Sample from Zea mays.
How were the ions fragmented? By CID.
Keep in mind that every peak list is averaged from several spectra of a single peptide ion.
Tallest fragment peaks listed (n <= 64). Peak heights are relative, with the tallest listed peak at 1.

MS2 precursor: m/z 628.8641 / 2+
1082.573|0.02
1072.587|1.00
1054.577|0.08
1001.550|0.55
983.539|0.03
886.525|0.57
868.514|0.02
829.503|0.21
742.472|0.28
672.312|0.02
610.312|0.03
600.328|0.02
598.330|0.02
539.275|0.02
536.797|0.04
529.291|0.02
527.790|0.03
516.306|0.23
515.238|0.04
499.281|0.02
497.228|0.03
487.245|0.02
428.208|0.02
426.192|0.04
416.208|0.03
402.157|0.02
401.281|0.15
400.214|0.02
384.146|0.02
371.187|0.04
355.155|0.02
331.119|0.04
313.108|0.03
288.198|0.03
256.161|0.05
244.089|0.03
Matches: {"AIADGSLLDLLR": "high, 99%"}
PTMs: none
Monoisotopic mass: 1255.7136 Da
Share of listed intensity explained: 93%
Cleavages seen: 8 of 11
Taxon: Zea mays
What each peak is:
internal ADG 244.089
b(3) 256.161
y(2) 288.198
internal ADGS 331.119
b(4) 371.187
a(5) 400.214
y(3) 401.281
b(5) 428.208
a(6) 487.245
b(6)-H2O 497.228
y(4)-NH3 499.281
b(6) 515.238
y(4) 516.306
y(10)-H2O++ 527.790
y(10)++ 536.797
b(7)-H2O 610.312
y(6) 742.472
y(7) 829.503
y(8)-H2O 868.514
y(8) 886.525
y(9)-H2O 983.539
y(9) 1001.550
y(10)-H2O 1054.577
y(10) 1072.587